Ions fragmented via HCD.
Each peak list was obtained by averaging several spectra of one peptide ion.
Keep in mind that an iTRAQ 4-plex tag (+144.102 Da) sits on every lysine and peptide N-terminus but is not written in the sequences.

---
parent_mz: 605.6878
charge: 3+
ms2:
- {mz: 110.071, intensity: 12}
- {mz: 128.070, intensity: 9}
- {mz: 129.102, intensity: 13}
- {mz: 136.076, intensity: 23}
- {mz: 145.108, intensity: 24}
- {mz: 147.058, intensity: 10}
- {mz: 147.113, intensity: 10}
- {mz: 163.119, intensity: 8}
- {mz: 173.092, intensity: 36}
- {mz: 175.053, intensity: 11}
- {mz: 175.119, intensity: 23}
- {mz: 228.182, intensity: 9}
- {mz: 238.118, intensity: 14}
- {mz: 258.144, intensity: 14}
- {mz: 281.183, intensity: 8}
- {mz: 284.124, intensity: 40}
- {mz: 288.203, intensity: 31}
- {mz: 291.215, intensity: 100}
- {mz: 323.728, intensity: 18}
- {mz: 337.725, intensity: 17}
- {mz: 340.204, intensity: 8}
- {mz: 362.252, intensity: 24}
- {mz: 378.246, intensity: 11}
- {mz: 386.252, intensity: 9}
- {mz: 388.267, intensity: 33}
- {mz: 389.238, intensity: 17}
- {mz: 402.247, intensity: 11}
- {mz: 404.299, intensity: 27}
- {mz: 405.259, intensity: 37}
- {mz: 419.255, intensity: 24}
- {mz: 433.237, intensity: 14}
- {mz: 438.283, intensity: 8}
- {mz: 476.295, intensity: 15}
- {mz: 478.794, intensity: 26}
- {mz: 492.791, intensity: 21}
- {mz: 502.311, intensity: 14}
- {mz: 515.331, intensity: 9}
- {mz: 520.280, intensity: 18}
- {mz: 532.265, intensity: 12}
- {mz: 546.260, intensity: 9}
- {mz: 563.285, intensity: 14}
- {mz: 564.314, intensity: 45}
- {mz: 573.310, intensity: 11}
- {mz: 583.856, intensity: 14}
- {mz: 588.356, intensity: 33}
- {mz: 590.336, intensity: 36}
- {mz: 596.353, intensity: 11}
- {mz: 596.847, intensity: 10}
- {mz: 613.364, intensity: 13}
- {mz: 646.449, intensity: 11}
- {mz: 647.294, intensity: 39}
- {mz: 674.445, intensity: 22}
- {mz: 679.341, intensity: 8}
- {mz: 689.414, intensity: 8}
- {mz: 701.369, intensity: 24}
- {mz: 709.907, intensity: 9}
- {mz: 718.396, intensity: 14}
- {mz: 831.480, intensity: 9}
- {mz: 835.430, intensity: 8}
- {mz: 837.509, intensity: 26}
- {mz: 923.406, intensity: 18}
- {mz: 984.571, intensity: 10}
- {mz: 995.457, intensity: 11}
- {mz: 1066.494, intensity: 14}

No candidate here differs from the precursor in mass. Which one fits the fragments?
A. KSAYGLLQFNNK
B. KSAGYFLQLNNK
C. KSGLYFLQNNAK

C

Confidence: very high, 99%
Assigned peaks:
imm. Y	136.076
cleaved tag	145.108
int. SGL	258.144
b3^2+	281.183
y1	291.215
b4^2+	337.725
y2	362.252
b5^2+	419.255
y3	476.295
b6^2+	492.791
y4-17	573.310
y4	590.336
b8^2+	613.364
a4	646.449
b4	674.445
y5-17	701.369
y5	718.396
y6	831.480
b5	837.509
b6	984.571